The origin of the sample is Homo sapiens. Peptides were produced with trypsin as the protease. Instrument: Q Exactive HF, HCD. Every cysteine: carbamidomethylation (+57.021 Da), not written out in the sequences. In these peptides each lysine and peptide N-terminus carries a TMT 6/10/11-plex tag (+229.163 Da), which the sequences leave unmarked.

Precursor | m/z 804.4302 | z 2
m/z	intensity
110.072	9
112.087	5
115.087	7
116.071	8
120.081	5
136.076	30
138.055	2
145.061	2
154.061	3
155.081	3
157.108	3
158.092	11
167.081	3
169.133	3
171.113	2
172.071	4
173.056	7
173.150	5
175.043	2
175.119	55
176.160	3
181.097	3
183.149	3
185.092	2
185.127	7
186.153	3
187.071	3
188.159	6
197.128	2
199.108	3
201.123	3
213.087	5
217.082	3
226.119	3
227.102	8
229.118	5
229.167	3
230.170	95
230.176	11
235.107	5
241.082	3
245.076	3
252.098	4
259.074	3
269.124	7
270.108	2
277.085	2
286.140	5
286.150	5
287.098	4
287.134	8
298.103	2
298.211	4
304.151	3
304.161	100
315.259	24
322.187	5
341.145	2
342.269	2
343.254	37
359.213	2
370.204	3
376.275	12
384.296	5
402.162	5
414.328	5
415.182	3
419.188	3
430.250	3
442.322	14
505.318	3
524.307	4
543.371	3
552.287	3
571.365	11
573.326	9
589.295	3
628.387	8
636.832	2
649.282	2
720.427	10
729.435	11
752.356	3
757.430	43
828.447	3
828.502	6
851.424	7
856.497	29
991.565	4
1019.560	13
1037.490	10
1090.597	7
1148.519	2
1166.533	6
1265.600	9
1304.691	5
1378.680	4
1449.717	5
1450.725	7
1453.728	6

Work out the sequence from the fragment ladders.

A neutral mass of 1606.846 Da follows from the precursor at m/z 804.4302 with charge 2+.

The y ladder begins at 19.018 (water plus a proton) and is read from the C-terminus:
y1 175.119: +156.101 = R
y2 304.161: +129.042 = E
y3 419.188: +115.027 = D
y5 589.295: +170.107 = a gap that fits A + V, or G + L/I (order open)
y6 752.356: +163.061 = Y
y7 851.424: +99.068 = V
y? 1037.490: +186.066 = a gap that fits W, or A + D, or E + G (order open)
y? 1166.533: +129.043 = E
y? 1265.600: +99.067 = V
Delta (MH+ - last y): 342.25 = L/I with the terminal +229.16

Series: b; read from: N-terminus; start: a proton (1.007):
b1 343.254: +342.247 = L/I with the terminal +229.16
b2 442.322: +99.068 = V
b3 571.365: +129.043 = E
b4 628.387: +57.022 = G
b5 757.430: +129.043 = E
b6 856.497: +99.067 = V
b7 1019.560: +163.063 = Y
b8 1090.597: +71.037 = A
b10 1304.691: +214.094 = a gap that fits D + V (order open)
From the last b ion up to MH+ less water: 285.15 = a gap that fits E + R, or V + W (order open)

From b 1090.597, y 419.188 and the neutral mass: 99.08 = V

LVEGEVYAVDER matches; calculated mass 1606.841 Da. The ladders do not distinguish L from I.

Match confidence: 99%
Peak annotations:
y_2	304.161
cleaved tag	230.170
y_1	175.119
b_5	757.430
b_1	343.254
Y immonium	136.076
b_6	856.497
a_1	315.259
b_2	442.322
b_7	1019.560
a_5	729.435
y_1-NH3	158.092
b_3	571.365
y_9	1037.490
y_11	1265.600
y_2-NH3	287.134
b_4	628.387
b_8	1090.597
y_7	851.424
y_10	1166.533
a_6	828.502
y_2-H2O	286.150
VEG internal	286.140
R-NH3 immonium	112.087
VE internal	229.118
a_2	414.328
y_3-NH3	402.162
b_10	1304.691
YA internal	235.107
a_7	991.565
DE internal	245.076
y_6	752.356
VEGE internal	415.182
DE-CO internal	217.082
a_3	543.371
y_3	419.188
y_5	589.295
VE-CO internal	201.123
y_1-H2O	157.108
EG internal	187.071
AV internal	171.113
y_10-H2O	1148.519